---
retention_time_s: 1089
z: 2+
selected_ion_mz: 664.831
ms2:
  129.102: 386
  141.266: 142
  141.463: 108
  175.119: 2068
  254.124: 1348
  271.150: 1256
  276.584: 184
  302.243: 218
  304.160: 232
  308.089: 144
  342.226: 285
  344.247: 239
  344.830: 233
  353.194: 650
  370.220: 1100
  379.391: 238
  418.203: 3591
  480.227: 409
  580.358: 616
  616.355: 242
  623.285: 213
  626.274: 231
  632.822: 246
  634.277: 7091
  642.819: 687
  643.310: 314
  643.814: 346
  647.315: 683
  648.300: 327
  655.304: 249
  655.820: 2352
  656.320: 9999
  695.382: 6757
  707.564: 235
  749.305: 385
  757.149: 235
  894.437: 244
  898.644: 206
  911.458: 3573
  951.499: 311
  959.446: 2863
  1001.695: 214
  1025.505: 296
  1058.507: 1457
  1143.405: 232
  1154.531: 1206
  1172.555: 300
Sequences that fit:
- NRVPIDTDNER [confident]
PTMs: none | Calculated monoisotopic mass: 1327.6480 Da | Intensity explained: 87% | Cleavages seen: 7 of 10 | Neutral mass: 1327.647 Da
Peak assignments:
656.320 → precursor-17^2+
634.277 → y5
695.382 → b6
418.203 → y3
911.458 → b8
959.446 → y8
655.820 → precursor-18^2+
175.119 → y1
1058.507 → y9
254.124 → b2-17
271.150 → b2
1154.531 → b10
370.220 → b3
353.194 → b3-17
580.358 → b5
480.227 → y8^2+
749.305 → y6
1025.505 → b9
342.226 → a3
894.437 → b8-17
304.160 → y2

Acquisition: The sample: run type: standard. Spectra were acquired by HCD fragmentation. No biological sample was used; the peptides were synthesised.